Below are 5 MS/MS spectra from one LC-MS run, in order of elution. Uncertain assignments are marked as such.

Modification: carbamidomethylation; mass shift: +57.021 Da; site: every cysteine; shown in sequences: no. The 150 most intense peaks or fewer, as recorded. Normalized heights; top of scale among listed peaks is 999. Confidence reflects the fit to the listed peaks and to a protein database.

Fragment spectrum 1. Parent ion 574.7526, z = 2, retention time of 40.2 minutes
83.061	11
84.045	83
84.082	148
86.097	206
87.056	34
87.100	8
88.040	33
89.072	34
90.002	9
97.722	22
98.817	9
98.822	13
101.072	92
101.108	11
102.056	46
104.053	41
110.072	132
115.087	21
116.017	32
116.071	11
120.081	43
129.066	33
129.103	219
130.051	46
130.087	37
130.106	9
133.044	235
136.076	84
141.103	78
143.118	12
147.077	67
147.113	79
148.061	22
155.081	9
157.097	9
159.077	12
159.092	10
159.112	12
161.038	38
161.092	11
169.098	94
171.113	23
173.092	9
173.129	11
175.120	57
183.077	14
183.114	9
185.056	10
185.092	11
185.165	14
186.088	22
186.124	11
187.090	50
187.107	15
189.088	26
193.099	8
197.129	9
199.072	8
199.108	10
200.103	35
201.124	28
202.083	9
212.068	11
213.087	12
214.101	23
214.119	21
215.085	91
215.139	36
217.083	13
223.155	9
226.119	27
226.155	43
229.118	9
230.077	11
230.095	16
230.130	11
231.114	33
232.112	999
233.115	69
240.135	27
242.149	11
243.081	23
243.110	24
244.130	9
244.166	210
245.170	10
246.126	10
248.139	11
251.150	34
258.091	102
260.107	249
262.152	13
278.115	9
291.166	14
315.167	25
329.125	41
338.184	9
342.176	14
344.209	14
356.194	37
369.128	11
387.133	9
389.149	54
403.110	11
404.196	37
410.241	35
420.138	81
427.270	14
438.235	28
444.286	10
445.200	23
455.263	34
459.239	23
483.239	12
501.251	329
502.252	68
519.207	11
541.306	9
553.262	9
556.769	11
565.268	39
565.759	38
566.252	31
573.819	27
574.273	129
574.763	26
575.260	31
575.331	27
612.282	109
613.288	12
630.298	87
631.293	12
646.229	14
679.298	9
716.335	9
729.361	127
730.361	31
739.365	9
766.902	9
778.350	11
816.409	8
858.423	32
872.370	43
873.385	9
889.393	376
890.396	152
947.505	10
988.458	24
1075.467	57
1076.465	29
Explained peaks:
  147.113 y1 +K
  244.166 y2 +P
  404.196 y3 +C
  501.251 y4 +P
  630.298 y5 +E
  729.361 y6 +V
  889.393 y7 +C
  445.200 y7 2+
  988.458 y8 +V
  260.107 b2 +CV
  420.138 b3 +C
  519.207 b4 +V
  129.103 y1-H2O
  130.087 y1-NH3
  226.155 y2-H2O
  483.239 y4-H2O
  612.282 y5-H2O
  872.370 y7-NH3
  133.044 a1
  232.112 a2
  201.124 int. VE-CO
  229.118 int. VE
  230.095 int. PC-CO
  258.091 int. PC
  387.133 int. EPC
  389.149 int. CVE
  84.045 immonium E-H2O
  84.082 immonium K-NH3
  101.108 immonium K
  102.056 immonium E
  130.106 y1-H2O isotope
  233.115 a2 isotope
  245.170 y2 isotope
  502.252 y4 isotope
  613.288 y5-H2O isotope
  730.361 y6 isotope
  890.396 y7 isotope
Candidates, best first: {"CVCVEPCPK": 0.99}
Precursor mass error: +7.2 ppm
Bonds covered: 8 of 8
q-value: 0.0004
Order not shown by the fragments: none

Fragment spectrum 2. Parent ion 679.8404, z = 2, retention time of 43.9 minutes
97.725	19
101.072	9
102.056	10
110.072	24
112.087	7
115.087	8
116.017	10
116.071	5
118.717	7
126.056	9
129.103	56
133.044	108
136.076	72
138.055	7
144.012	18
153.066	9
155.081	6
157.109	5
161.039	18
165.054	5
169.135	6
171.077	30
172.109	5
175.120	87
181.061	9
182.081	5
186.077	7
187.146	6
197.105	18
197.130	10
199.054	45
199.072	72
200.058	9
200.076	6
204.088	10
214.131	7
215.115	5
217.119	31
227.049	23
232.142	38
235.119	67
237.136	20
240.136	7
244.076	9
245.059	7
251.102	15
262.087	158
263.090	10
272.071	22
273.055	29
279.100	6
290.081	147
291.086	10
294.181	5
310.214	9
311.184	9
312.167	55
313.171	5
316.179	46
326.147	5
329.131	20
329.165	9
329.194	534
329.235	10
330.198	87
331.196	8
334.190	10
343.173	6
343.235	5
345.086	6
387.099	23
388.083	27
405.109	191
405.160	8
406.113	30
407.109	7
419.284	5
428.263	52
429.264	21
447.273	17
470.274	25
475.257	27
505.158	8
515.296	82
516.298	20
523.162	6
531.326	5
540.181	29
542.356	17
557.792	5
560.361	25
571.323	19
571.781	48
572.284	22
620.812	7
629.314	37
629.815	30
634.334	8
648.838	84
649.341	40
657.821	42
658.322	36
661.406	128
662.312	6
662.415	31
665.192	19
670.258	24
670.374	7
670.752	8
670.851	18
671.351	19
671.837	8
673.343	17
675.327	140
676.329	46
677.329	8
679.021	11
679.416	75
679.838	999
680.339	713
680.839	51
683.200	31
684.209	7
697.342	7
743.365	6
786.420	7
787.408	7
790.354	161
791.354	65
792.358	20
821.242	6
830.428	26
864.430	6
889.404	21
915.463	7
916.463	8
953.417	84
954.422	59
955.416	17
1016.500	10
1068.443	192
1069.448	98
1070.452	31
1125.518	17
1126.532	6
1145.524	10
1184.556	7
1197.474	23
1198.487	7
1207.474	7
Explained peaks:
  217.119 y2 +PT
  470.274 y4 +PR
  571.323 y5 +T
  830.428 y7 +CV
  1016.500 y8 +W
  214.131 b2 +GR
  343.173 b3 +E
  889.404 b7
  571.781 b9 2+ +PR
  102.056 y1-H2O
  197.105 b2-NH3
  326.147 b3-NH3
  679.838 prec 2+
  112.087 immonium R-NH3
  133.044 immonium C(cam)
  572.284 b9 2+ isotope
  680.339 prec 2+ isotope
  680.839 prec 2+ 2nd isotope
Candidates, best first: {"GREWCVTPRPT": 0.70}

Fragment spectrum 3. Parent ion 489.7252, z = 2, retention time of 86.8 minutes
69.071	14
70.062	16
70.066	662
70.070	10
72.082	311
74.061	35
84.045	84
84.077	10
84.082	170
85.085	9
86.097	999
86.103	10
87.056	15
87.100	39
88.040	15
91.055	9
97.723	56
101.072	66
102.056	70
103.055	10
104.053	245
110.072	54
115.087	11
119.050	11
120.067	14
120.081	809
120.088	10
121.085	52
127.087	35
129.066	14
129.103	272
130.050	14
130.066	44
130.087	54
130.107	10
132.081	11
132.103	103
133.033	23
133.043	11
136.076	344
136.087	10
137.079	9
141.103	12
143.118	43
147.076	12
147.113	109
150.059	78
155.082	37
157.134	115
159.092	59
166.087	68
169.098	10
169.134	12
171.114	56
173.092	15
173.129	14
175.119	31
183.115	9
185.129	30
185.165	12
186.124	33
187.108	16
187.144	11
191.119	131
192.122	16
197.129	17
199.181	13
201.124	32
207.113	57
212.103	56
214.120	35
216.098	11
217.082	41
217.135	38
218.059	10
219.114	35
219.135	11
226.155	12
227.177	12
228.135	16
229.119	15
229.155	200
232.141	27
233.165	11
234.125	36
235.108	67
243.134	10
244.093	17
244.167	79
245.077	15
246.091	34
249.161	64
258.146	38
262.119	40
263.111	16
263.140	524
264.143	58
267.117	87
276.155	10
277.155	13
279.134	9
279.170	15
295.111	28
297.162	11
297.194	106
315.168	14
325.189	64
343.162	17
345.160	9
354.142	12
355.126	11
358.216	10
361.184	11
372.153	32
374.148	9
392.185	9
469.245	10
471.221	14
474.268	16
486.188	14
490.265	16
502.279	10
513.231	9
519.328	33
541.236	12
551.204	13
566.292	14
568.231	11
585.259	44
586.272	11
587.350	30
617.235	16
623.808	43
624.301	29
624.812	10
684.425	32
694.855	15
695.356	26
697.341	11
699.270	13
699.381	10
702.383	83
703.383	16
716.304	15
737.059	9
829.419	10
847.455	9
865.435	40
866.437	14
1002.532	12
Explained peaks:
  166.087 y1 +F
  263.140 y2 +P
  214.120 b2 +VN
  343.162 b3 +E
  471.221 b4 +Q
  585.259 b5 +N
  716.304 b6 +M
  186.124 a2
  315.168 a3
  354.142 int. NEQ-H2O
  372.153 int. NEQ
  374.148 int. QNM
  70.066 immonium P
  72.082 immonium V
  84.045 immonium E-H2O
  87.056 immonium N
  101.072 immonium Q
  102.056 immonium E
  104.053 immonium M
  120.081 immonium F
  121.085 immonium F isotope
  264.143 y2 isotope
Candidates, best first: {"VNEQNMPF": 0.65}

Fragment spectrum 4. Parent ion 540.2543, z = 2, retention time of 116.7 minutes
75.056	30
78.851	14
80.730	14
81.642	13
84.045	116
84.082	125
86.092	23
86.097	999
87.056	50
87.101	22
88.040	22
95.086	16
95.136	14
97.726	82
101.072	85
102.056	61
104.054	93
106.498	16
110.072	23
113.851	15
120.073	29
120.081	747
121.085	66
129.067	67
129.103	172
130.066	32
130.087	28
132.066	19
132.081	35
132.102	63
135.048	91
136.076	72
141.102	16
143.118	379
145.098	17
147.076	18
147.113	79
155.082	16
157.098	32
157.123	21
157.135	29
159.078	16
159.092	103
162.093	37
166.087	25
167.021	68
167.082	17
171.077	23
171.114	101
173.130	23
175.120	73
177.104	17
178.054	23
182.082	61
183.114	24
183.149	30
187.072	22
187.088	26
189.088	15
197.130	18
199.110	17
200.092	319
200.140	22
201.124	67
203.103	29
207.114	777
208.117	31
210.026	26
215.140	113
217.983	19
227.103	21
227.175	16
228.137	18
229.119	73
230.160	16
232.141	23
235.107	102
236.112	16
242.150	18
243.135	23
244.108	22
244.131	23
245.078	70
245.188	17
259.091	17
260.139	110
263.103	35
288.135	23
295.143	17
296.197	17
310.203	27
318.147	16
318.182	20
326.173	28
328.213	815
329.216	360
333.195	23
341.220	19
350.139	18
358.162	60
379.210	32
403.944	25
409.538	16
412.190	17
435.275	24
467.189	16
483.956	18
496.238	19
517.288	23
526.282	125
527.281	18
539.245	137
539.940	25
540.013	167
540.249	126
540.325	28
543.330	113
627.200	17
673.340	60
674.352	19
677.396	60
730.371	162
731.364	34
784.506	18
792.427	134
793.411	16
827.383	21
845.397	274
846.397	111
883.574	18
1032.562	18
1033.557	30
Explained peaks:
  175.120 y1 +R
  232.141 y2 +G
  379.210 y3 +F
  526.282 y4 +F
  673.340 y5 +F
  730.371 y6 +G
  845.397 y7 +D
  235.107 b2 +SF
  350.139 b3 +D
  827.383 y7-H2O
  207.114 a2
  540.249 prec 2+
  88.040 immonium D
  120.081 immonium F
  121.085 immonium F isotope
  208.117 a2 isotope
  236.112 b2 isotope
  527.281 y4 isotope
  846.397 y7 isotope
Candidates, best first: {"SFDGFFFGR": 0.95}
Precursor mass error: +6.3 ppm
Bonds covered: 7 of 8
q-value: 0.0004
Order not shown by the fragments: S1-F2

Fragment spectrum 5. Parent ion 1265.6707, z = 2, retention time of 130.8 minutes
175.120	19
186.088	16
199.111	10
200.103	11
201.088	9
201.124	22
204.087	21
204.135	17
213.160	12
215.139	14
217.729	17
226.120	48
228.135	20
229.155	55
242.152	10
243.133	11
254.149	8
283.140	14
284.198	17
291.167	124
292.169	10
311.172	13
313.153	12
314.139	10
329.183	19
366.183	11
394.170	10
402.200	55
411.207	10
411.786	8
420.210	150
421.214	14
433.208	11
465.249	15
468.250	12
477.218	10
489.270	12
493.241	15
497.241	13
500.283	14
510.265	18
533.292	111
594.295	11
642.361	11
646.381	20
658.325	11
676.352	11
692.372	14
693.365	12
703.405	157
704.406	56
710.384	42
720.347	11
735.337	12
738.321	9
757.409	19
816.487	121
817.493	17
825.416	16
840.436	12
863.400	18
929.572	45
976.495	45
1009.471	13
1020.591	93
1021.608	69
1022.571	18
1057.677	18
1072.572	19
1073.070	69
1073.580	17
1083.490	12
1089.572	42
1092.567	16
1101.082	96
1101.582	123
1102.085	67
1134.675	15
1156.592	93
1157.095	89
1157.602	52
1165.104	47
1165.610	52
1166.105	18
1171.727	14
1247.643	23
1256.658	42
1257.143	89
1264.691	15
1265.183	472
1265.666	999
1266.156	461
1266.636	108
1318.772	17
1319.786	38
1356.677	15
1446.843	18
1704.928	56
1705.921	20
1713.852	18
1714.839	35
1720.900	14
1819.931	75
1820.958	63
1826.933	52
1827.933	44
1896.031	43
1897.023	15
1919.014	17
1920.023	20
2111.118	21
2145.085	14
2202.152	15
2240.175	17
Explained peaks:
  204.135 y2 +GK
  291.167 y3 +S
  420.210 y4 +E
  533.292 y5 +I
  646.381 y6 +L
  703.405 y7 +G
  816.487 y8 +L
  929.572 y9 +I
  1057.677 y10 +K
  1171.727 y11 +N
  1318.772 y12 +F
  1446.843 y13 +Q
  1704.928 y15 +EE
  1819.931 y16 +D
  1919.014 y17 +V
  1072.572 y19 2+ +PQ
  1101.082 y20 2+ +G
  1165.104 y21 2+ +Q
  201.124 b2 +TV
  329.183 b3 +Q
  710.384 b7
  825.416 b8 +D
  1083.490 b10 +EE
  1713.852 b15
  1826.933 b16 +L
  402.200 y4-H2O
  1092.567 y20-NH3 2+
  1156.592 y21-NH3 2+
  311.172 b3-H2O
  465.249 b5-H2O
  594.295 b6-NH3
  692.372 b7-H2O
  693.365 b7-NH3
  1256.658 prec-NH3 2+
  186.088 int. QG
  215.139 int. IE-CO
  226.120 int. PQ
  228.135 int. VQ
  243.133 int. IE
  283.140 int. QGP
  284.198 int. ILG
  292.169 y3 isotope
  421.214 y4 isotope
  704.406 y7 isotope
  817.493 y8 isotope
  1073.070 y19 2+ isotope
  1073.580 y19 2+ 2nd isotope
  1101.582 y20 2+ isotope
  1102.085 y20 2+ 2nd isotope
  1157.095 y21-NH3 2+ isotope
  1157.602 y21-NH3 2+ 2nd isotope
  1165.610 y21 2+ isotope
  1166.105 y21 2+ 2nd isotope
  1319.786 y12 isotope
  1705.921 y15 isotope
  1827.933 b16 isotope
  1920.023 y17 isotope
Candidates, best first: {"TVQGPQVDEEQFNKILGLIESGK isolated at M+1": 0.99}
Bonds covered: 18 of 22
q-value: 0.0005
Order not shown by the fragments: T1-V2, P5-Q6, G22-K23

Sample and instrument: Species: Nematostella vectensis. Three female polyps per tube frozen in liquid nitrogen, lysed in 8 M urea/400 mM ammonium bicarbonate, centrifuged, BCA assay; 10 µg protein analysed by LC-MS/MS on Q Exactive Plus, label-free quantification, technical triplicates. Experimental condition: material: whole polyps (3 females pooled); strain: North Carolina population; treatment: control (20 °C, normal conditions). Peptides were generated by digestion with trypsin. Fragmentation | HCD.